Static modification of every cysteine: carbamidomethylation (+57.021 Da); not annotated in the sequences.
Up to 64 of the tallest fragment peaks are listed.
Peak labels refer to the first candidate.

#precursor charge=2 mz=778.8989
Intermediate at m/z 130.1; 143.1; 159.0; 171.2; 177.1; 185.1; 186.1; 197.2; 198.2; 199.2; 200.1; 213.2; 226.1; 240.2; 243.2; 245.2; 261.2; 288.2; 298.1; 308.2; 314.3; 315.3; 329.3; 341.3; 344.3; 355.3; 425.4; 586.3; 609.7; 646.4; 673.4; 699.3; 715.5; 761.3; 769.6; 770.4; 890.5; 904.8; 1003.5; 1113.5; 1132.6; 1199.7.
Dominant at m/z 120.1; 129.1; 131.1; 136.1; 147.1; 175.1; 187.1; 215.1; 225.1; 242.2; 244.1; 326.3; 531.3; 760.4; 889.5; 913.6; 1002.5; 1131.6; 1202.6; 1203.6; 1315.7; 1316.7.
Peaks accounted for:
- 175.1: y1
- 225.1: b2-17
- 242.2: b2
- 288.2: y2
- 355.3: b3
- 531.3: y4
- 646.4: y5
- 760.4: y6
- 761.3: y6 iso1
- 889.5: y7
- 890.5: y7 iso1
- 1002.5: y8
- 1003.5: y8 iso1
- 1113.5: y9-18
- 1131.6: y9
- 1132.6: y9 iso1
- 1202.6: y10
- 1203.6: y10 iso1
- 1315.7: y11
- 1316.7: y11 iso1
Putative peptide: LQLAELENDNEIR
Match probability: 99%
Chemical formula: C65H109N19O25
Theoretical neutral mass: 1555.7842 Da
Bond coverage: 10 of 12
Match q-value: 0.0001
Observed mass: 1555.783 Da
Order not shown by the fragments: L1-Q2, N10-E11

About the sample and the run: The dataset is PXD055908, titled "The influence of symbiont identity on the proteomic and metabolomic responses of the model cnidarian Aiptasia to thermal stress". Biological source: Exaiptasia diaphana. Sample details: material: host tissue fraction (symbionts removed). Peptides were generated by digestion with trypsin. Recorded with HCD fragmentation (instrument: Orbitrap Fusion Lumos). Fragment masses are of low resolution, good to about 0.5 m/z.